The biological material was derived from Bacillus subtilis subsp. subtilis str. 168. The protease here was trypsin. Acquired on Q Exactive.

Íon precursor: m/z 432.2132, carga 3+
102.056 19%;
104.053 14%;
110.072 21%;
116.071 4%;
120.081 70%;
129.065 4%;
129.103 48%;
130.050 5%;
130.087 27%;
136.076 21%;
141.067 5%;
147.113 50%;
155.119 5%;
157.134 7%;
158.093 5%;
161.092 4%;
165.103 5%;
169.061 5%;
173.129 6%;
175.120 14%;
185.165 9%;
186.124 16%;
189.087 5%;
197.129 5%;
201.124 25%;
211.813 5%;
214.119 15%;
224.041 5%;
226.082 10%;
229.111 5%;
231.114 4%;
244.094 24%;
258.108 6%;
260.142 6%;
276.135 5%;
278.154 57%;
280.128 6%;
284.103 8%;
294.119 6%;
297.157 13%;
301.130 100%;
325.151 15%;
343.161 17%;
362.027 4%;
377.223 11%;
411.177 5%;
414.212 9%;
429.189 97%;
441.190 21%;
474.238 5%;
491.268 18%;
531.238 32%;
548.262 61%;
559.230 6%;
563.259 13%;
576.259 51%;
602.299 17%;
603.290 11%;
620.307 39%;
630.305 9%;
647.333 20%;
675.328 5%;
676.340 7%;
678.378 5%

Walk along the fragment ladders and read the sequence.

Precursor m/z = 432.2132, charge = 3+, neutral mass = 1293.618 Da.

y ladder from the C-terminus, baseline water + proton = 19.018:
y1 147.113: +128.095 = K
y2 278.154: +131.041 = M
y3 377.223: +99.069 = V
y4 491.268: +114.045 = N
y5 620.307: +129.039 = E
Between the last y ion and the whole peptide (MH+): 674.32 = residues left unassigned

b ladder as read from the N-terminus, with a proton (1.007) as the base:
b2 301.130: +300.123 = a mass that would fit H + Y, or N + W
b3 429.189: +128.059 = Q
b4 576.259: +147.070 = F
b5 675.328: +99.069 = V

Partial sequence: (300.123 Da)QFVENVMK.

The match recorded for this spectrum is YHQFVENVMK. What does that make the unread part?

YH accounts for the 300.123 gap (calc. 300.122).
The peptide's calculated mass is 1293.618 Da.

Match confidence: 99%
Ions assigned: 102.056 = Imm-E, 104.053 = Imm-M, 110.072 = Imm-H, 120.081 = Imm-F, 129.103 = y1-18, 130.087 = y1-17, 136.076 = Imm-Y, 147.113 = y1, 186.124 = internal NV-28, 214.119 = internal NV, 226.082 = internal EN-18, 244.094 = internal EN, 260.142 = y2-18, 276.135 = internal QF, 278.154 = y2, 301.130 = b2, 325.151 = internal VEN-18, 343.161 = internal VEN, 377.223 = y3, 411.177 = b3-18, 429.189 = b3, 474.238 = y4-17, 491.268 = y4, 548.262 = a4, 559.230 = b4-17, 576.259 = b4, 602.299 = y5-18, 620.307 = y5, 647.333 = a5, 675.328 = b5